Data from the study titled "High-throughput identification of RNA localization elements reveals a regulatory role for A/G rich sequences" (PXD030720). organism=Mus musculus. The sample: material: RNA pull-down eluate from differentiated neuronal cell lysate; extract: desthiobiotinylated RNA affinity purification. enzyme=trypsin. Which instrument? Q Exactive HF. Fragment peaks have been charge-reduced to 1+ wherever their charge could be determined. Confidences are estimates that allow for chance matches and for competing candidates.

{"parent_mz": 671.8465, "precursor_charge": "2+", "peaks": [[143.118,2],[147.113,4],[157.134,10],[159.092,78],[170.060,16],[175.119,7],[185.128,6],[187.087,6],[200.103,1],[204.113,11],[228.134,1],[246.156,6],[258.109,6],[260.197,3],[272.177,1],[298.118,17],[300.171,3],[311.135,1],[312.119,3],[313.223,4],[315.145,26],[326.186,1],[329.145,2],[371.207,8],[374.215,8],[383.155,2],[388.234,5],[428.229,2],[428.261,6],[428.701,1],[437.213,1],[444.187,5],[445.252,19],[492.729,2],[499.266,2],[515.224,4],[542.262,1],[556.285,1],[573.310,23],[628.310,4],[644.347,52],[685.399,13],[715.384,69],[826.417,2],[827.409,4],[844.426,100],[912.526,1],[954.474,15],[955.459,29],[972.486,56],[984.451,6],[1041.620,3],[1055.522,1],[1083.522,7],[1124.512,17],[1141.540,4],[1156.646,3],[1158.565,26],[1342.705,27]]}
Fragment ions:
mz,ion
175.12,y1 +R
246.16,y2 +A
374.22,y3 +Q
445.25,y4 +A
573.31,y5 +Q
644.35,y6 +A
715.38,y7 +A
844.43,y8 +E
972.49,y9 +Q
1158.57,y10 +W
185.13,b2 +AL
371.21,b3 +W
499.27,b4 +Q
628.31,b5 +E
428.23,y4-NH3
556.29,y5-NH3
826.42,y8-H2O
954.47,y9-H2O
955.46,y9-NH3
1141.54,y10-NH3
157.13,a2
200.10,internal AQ
258.11,internal QE
272.18,internal LW-CO
300.17,internal LW
311.14,internal QEA-H2O
315.15,internal WQ
329.15,internal QEA
444.19,internal WQE
515.22,internal WQEA
159.09,Imm-W
First choice: ALWQEAAQAQAR
ID confidence: 99%
Modifications: none
Molecular formula: C58H91N19O18
Mass error: -0.4 ppm
Cleavages seen: 10 of 11
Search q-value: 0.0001